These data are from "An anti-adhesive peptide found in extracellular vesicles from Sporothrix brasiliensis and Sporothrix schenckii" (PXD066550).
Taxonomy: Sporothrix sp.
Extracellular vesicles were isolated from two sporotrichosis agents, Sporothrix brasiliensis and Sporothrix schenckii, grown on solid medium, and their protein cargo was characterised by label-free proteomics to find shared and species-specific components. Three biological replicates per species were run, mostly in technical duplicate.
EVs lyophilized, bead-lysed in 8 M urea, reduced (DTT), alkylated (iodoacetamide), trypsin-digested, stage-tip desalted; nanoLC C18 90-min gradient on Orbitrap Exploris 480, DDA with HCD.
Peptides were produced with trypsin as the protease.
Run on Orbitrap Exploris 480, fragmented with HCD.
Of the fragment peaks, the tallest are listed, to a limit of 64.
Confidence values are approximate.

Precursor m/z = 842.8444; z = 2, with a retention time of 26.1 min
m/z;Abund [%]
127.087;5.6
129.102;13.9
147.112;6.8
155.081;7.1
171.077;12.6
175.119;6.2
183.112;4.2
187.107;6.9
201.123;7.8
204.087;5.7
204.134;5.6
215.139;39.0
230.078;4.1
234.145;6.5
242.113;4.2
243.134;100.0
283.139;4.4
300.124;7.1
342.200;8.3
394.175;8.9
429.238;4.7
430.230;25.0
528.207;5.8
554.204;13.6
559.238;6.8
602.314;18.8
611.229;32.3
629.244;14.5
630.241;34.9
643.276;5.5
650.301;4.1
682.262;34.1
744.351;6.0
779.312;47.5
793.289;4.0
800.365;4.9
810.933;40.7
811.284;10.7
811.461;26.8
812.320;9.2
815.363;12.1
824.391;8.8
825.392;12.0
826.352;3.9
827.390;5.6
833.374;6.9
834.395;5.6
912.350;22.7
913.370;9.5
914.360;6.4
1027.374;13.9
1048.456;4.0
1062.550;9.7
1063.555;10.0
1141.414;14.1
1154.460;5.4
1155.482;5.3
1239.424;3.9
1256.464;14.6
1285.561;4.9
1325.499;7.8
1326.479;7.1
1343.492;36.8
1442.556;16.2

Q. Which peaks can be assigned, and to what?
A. y_1 (147.112); y_2 (234.145); y_3 (394.175); y_4 (554.204); y_5 (611.229); y_6 (682.262); y_8 (912.350); y_9 (1027.374); y_10 (1141.414); y_11 (1256.464); y_12 (1343.492); y_13 (1442.556); b_2 (243.134); b_3 (342.200); b_4 (429.238); y_1-H2O (129.102); y_7-H2O (793.289); y_11-NH3 (1239.424); y_12-H2O (1325.499); y_12-NH3 (1326.479); a_2 (215.139); internal VS (187.107); internal DN (230.078)

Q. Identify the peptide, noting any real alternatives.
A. IEVSDNDTEAGC(cam)C(cam)SK (0.99)

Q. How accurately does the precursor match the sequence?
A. That is an error of +1.6 ppm, since the calculated m/z is 842.8431.

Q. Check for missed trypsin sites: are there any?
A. No missed cleavages.